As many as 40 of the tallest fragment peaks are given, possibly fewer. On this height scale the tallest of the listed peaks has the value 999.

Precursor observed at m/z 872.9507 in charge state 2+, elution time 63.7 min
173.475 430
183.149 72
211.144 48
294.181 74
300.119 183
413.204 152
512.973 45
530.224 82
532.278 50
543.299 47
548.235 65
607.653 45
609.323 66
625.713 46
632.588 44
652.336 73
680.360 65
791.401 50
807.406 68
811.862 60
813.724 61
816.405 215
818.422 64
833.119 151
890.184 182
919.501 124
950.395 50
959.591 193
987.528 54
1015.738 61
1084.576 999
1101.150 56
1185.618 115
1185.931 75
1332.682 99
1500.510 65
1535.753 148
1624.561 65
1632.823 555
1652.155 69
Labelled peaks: 294.181 is y2 +KF, 609.323 is y5 +SLD, 680.360 is y6 +A, 987.528 is y9 +AVH, 1084.576 is y10 +P, 1185.618 is y11 +T, 1332.682 is y12 +F, 816.405 is y15++ +PSD, 211.144 is b2 +LP, 413.204 is b4 +SD, 807.406 is y15-H2O++, 183.149 is a2, 300.119 is internal PSD, 548.235 is internal PSDFT
Potential peptides:
1. LPSDFTPAVHASLDKF 0.99
Mods: none | Chemical formula: C81H121N19O24 | Precursor error: +2.1 ppm | Explained intensity: 44% | Backbone bonds with an ion: 9 of 15 | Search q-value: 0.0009 | Source protein: Hemoglobin subunit alpha (HBA, P01966) | Species: Bos taurus | Order not fixed by the main ion series: S3-D4, A8-H10, S12-D14, K15-F16

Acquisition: Taxon: Homo sapiens. Peptides presented by HLA-DQ8 were immunopurified from one EBV-transformed B lymphoblastoid cell line to identify linear, spliced and modified peptides. The design is a single sample split into HPLC fractions, with no comparison between conditions. Conditions of this sample: material: B lymphoblastoid cells (EBV-transformed), HLA-DQ8 immunopurified peptides; extract: anti-HLA-DQ immunoaffinity, acid elution. The peptides were not produced by a protease digestion step. These spectra were measured on Orbitrap Fusion.